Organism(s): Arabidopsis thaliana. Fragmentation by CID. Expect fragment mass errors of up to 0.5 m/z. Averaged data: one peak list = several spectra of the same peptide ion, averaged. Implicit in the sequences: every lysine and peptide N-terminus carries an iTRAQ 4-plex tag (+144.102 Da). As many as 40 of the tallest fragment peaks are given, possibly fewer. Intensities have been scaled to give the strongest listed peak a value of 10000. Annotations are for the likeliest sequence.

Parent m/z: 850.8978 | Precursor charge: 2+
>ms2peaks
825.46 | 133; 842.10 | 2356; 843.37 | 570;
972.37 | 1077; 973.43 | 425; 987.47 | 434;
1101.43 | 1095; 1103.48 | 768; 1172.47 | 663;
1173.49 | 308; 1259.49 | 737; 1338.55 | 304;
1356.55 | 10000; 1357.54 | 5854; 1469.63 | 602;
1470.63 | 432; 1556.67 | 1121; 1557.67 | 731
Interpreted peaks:
825.46,y6-H2O
842.10,p-H2O^2
843.37,y6
972.37,y7
973.43,y7 isotope
987.47,b8
1101.43,y8
1172.47,y9
1173.49,y9 isotope
1259.49,y10
1338.55,y11-H2O
1356.55,y11
1357.54,y11 isotope
1469.63,y12
1470.63,y12 isotope
Likeliest peptide: SIPSAEEEDFNYR - 0.99
Mods: only the fixed ones
Theoretical neutral mass: 1699.7811 Da
Organism: Arabidopsis thaliana
Order not shown by the fragments: D9-R13